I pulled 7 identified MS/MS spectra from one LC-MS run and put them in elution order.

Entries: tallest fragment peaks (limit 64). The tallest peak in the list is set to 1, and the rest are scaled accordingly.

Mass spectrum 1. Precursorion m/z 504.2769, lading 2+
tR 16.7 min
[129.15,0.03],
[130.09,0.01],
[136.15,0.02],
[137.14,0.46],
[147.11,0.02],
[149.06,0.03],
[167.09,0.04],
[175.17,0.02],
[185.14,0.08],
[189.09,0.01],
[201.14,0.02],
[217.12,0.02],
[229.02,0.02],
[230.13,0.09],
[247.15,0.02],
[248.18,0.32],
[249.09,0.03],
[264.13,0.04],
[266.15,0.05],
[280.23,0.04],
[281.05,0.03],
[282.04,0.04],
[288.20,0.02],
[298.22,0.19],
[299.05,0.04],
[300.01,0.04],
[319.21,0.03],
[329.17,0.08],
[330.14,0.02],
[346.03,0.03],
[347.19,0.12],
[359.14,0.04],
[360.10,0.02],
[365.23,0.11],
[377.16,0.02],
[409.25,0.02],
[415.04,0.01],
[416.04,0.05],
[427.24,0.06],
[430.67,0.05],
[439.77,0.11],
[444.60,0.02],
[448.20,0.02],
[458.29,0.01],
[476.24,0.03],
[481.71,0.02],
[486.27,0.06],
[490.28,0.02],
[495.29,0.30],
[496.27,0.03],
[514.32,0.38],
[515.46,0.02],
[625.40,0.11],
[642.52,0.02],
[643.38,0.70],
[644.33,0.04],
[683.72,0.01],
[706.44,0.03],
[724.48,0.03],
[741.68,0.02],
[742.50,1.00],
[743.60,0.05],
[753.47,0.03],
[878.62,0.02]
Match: EK(+8)VESELR(+10) - 99%
Annotated peaks:
  167.09 y1-18
  185.14 y1
  248.18 b2-18
  266.15 b2
  280.23 y2-18
  298.22 y2
  347.19 b3-18
  365.23 b3
  427.24 y3
  439.77 y7^2
  476.24 b4-18
  495.29 p-18^2
  514.32 y4
  515.46 y4 iso1
  625.40 y5-18
  643.38 y5
  644.33 y5 iso1
  724.48 y6-18
  742.50 y6
  743.60 y6 iso1

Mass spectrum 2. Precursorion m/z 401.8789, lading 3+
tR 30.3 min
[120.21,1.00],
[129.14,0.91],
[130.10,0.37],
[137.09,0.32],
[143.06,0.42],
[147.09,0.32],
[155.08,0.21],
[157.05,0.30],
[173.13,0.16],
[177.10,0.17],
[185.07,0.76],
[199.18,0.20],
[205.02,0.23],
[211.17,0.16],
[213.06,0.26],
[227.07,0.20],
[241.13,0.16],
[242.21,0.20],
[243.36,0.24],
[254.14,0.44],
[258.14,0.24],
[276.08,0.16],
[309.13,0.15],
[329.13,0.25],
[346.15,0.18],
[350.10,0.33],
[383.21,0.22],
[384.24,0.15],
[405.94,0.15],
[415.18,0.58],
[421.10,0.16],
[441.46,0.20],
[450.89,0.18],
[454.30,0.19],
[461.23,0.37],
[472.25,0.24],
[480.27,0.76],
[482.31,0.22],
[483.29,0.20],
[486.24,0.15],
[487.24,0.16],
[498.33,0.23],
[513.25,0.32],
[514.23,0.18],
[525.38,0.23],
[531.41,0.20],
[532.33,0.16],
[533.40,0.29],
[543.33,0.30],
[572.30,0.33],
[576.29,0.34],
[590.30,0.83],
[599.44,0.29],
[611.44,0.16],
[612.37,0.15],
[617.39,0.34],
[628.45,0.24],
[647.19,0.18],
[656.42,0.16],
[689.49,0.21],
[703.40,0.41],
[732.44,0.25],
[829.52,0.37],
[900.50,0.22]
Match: FGVAPDHPEVK(+8) - 99%
Annotated peaks:
  120.21 immonium F
  137.09 y1-18
  155.08 y1
  177.10 a2
  205.02 b2
  254.14 y2
  309.13 y5^2
  383.21 y3
  415.18 y7^2
  450.89 y8^2
  472.25 b5
  480.27 y4
  525.38 b10^2
  617.39 y5
  732.44 y6
  829.52 y7
  900.50 y8

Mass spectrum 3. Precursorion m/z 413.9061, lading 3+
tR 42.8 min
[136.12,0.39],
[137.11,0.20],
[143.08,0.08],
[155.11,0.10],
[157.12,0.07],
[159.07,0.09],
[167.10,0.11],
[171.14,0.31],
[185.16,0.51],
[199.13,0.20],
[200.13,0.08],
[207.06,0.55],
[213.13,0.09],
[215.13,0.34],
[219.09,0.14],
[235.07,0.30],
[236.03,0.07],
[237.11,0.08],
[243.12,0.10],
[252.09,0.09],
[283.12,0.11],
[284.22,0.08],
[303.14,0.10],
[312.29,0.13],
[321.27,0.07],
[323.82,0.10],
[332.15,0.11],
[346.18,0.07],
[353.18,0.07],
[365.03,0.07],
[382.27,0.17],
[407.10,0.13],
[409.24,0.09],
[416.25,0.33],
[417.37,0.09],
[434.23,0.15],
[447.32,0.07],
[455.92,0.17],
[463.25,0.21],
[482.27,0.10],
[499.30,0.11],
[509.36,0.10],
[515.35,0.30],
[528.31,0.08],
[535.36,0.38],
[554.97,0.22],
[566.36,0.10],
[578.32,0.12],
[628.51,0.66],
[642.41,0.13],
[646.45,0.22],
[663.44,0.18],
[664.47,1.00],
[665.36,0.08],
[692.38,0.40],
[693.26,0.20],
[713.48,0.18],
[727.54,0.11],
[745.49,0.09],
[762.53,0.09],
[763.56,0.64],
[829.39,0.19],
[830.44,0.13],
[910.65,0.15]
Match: IESFVETLK(+8)R(+10) - 99%
Annotated peaks:
  167.10 y1-18
  185.16 y1
  215.13 a2
  243.12 b2
  321.27 y2
  353.18 b6^2
  382.27 y6^2
  416.25 y3-18
  434.23 y3
  455.92 y7^2
  499.30 y8^2
  528.31 b9^2
  535.36 y4
  554.97 y9-18^2
  646.45 y5-18
  664.47 y5
  665.36 y5 iso1
  763.56 y6
  910.65 y7

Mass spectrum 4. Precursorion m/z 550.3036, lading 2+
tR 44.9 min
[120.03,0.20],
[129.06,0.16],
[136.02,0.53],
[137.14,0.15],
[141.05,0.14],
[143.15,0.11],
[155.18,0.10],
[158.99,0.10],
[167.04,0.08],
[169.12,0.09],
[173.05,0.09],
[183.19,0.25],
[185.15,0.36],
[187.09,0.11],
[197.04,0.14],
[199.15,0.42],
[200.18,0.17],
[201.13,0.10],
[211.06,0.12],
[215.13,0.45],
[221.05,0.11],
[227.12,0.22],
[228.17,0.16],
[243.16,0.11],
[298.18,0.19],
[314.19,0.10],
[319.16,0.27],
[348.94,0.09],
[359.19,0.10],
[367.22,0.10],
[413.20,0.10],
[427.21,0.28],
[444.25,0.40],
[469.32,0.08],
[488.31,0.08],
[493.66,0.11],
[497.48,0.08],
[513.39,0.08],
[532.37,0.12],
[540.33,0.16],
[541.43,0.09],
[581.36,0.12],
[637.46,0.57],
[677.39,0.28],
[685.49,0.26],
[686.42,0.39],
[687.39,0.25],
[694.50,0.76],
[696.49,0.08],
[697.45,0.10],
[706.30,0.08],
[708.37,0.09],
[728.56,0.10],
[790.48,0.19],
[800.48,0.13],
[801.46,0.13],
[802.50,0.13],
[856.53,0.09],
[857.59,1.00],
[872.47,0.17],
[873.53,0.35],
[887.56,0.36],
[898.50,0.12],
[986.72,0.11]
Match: EIYGPILER(+10) - 99%
Annotated peaks:
  136.02 immonium Y
  167.04 y1-18
  185.15 y1
  215.13 a2
  243.16 b2
  314.19 y2
  427.21 y3
  540.33 y4
  637.46 y5
  677.39 y6-17
  694.50 y6
  857.59 y7

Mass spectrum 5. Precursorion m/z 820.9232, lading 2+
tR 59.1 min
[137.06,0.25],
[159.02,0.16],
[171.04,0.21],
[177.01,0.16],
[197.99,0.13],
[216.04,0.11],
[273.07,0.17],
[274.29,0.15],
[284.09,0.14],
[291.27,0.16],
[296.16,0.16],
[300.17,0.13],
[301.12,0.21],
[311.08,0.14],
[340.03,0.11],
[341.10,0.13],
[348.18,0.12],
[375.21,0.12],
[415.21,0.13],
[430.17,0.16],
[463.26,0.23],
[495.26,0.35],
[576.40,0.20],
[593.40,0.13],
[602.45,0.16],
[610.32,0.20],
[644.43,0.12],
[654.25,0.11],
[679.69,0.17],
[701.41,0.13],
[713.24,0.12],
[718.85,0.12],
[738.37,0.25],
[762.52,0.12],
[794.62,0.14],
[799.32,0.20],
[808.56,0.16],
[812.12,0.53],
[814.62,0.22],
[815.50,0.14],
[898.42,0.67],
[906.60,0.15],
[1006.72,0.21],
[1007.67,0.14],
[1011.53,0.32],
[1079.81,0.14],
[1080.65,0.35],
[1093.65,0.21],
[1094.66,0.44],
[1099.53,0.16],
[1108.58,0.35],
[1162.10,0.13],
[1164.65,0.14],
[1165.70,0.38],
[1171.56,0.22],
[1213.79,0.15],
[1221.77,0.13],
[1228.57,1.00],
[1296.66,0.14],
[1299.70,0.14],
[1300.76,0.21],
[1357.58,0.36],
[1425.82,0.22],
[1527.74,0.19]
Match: QSGFLSQMWIGDK(+8)K(+8) - 99%
Annotated peaks:
  137.06 y1-18
  159.02 immonium W
  197.99 b2-18
  216.04 b2
  273.07 b3
  291.27 y2
  463.26 y4
  576.40 y5
  602.45 b6-18 or y10-18^2
  762.52 y6
  812.12 p-18^2
  1108.58 y9
  1221.77 y10
  1425.82 y12

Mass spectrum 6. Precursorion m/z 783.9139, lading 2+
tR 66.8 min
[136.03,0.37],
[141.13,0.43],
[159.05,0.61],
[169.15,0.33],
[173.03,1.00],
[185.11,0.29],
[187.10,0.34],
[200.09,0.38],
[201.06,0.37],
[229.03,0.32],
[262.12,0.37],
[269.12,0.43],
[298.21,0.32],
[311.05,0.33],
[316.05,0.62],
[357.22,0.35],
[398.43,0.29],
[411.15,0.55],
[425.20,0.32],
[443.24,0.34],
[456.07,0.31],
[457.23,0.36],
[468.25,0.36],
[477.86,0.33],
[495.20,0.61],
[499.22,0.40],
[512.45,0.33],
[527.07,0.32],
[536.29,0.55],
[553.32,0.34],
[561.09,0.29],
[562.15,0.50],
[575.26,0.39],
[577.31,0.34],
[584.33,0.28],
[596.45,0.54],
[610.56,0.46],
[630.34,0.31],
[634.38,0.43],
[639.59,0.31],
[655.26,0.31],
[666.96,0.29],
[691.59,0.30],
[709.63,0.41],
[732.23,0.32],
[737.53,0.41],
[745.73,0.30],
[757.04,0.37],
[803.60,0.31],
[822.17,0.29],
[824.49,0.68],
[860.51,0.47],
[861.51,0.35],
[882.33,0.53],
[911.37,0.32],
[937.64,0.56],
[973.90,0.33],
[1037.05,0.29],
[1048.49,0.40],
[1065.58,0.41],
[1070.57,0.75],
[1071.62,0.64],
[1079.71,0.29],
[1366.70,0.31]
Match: SLDWQIDVDLLNK(+8) - 99%
Annotated peaks:
  159.05 immonium W
  173.03 a2
  269.12 y2
  298.21 b3-18
  316.05 b3
  495.20 y4
  610.56 y5
  630.34 b5
  691.59 y6-18
  709.63 y6
  824.49 y7
  937.64 y8
  1065.58 y9
  1366.70 y11

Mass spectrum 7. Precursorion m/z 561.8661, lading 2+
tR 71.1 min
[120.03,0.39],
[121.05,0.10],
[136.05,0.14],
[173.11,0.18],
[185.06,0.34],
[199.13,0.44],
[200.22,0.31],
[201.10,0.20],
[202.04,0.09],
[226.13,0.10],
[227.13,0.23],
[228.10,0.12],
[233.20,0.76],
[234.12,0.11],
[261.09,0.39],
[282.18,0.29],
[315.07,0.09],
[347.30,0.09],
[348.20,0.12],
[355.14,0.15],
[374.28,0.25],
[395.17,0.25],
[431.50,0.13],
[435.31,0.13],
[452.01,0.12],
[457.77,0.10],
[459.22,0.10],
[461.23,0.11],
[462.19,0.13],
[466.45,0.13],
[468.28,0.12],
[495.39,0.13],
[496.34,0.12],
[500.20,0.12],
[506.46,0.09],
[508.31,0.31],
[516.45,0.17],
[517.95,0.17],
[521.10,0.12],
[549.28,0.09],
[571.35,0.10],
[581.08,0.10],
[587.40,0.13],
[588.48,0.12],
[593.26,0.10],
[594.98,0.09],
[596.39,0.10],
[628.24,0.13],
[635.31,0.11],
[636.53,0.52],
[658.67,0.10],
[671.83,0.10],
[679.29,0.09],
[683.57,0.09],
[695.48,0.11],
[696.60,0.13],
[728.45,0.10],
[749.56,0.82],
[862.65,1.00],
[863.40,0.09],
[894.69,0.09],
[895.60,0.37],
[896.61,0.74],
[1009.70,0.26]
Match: LFLLQLIPR(+10) - 99%
Annotated peaks:
  120.03 immonium F
  185.06 y1
  233.20 a2
  261.09 b2
  282.18 y2
  374.28 b3
  395.17 y3
  508.31 y4
  636.53 y5
  728.45 b6
  749.56 y6
  862.65 y7
  1009.70 y8

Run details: Sample organism: Homo sapiens. Recorded for this sample: strain: HEK293 Flp-In T-REx; material: whole cell lysate; medium: SILAC DMEM high glucose with 10% dialyzed FBS; time: 72 h after siRNA transfection; silac mix: TRABD siRNA versus non-targeting siRNA. The peptides result from digestion with trypsin. Instrument and fragmentation method: Orbitrap Ascend, HCD. Expect fragment mass errors of up to 0.5 m/z.